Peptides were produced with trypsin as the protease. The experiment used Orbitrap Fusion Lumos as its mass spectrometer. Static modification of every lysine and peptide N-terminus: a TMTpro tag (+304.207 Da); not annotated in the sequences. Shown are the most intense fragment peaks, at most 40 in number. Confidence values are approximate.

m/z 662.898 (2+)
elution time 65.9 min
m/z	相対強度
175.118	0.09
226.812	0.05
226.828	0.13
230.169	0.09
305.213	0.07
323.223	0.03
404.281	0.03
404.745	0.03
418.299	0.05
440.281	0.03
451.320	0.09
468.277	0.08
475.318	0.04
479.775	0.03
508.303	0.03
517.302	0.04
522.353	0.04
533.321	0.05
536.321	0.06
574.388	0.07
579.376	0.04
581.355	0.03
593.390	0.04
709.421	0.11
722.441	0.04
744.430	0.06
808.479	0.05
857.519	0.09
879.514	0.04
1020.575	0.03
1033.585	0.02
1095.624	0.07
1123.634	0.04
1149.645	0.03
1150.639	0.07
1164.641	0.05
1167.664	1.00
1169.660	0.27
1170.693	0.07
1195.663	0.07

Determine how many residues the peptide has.
It contains 10 residues.

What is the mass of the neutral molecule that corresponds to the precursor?
1323.781 Da, found by subtracting 1.00728 from the m/z and multiplying the difference by 2.

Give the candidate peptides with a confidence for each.
YLGAVAATVR
How sure: 99%

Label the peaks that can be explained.
709.421: b4 | 857.519: y9 | 175.118: y1 | 468.277: b1 | 305.213: tag ion | 744.430: y8 | 808.479: b5 | 879.514: b6 | 517.302: y5 | 581.355: b2 | 440.281: a1 | 1033.585: b8-H2O

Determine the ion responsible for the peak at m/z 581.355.
The peak at m/z 581.355 belongs to b2, i.e. the first 2 residues (YL), charge 1+.

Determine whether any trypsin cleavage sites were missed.
No missed sites.

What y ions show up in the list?
y1, y5, y8 and y9.